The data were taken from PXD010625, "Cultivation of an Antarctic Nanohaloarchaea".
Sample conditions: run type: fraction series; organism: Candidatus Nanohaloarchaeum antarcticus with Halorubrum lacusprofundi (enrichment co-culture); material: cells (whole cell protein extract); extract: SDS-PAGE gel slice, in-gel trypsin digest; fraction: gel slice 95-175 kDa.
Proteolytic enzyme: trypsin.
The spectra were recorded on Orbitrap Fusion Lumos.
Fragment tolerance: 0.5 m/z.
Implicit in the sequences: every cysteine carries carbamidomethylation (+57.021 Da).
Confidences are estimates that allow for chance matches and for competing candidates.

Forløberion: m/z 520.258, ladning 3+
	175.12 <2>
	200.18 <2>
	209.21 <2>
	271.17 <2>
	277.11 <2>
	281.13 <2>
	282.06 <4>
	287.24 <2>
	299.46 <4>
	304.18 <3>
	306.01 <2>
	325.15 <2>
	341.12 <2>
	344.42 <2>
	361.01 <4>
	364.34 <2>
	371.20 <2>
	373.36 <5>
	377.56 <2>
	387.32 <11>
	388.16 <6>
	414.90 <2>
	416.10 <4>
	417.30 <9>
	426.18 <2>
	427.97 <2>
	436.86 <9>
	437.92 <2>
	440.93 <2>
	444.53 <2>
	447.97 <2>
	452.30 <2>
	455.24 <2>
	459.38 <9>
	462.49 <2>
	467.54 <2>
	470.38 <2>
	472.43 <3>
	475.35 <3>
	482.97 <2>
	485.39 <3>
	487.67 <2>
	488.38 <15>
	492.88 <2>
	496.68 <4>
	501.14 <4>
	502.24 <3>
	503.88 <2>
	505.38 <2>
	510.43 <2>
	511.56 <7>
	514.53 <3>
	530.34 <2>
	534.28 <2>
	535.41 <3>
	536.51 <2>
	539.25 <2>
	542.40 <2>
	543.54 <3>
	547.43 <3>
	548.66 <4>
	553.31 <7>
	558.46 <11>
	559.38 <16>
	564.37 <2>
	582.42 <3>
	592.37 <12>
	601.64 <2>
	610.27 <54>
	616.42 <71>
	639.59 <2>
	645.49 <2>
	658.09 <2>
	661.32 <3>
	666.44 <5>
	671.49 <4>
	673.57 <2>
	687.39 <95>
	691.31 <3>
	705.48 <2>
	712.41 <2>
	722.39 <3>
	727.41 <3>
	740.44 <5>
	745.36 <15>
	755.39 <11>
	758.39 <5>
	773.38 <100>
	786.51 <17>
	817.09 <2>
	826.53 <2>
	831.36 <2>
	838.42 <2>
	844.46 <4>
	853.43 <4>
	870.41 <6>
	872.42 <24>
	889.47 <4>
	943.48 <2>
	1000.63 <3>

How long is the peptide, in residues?
A total of 16 residues.

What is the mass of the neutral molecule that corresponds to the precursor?
Multiplying (m/z − 1.00728) by 3 gives a neutral mass of 1557.752 Da.

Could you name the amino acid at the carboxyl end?
R = arginine.

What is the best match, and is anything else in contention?
HGATADGYVAGAAIER
Confidence in the match: 0.99
Could also be: -

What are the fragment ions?
y1	175.12
y2	304.18
b8^2+	387.32
y3	417.30
b9^2+	436.86
b10^2+	472.43
y9^2+	475.35
y4	488.38
b6	553.31
y5	559.38
b7-18	592.37
b7	610.27
y6	616.42
y7	687.39
a8	745.36
b8-18	755.39
b8	773.38
y8	786.51
b9	872.42
b11	1000.63

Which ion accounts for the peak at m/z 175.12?
That peak, m/z 175.12, is y1: the last residue (R), charge 1+.

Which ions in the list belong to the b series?
b6, b7, b8, b9, b10 and b11.

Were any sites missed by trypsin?
No.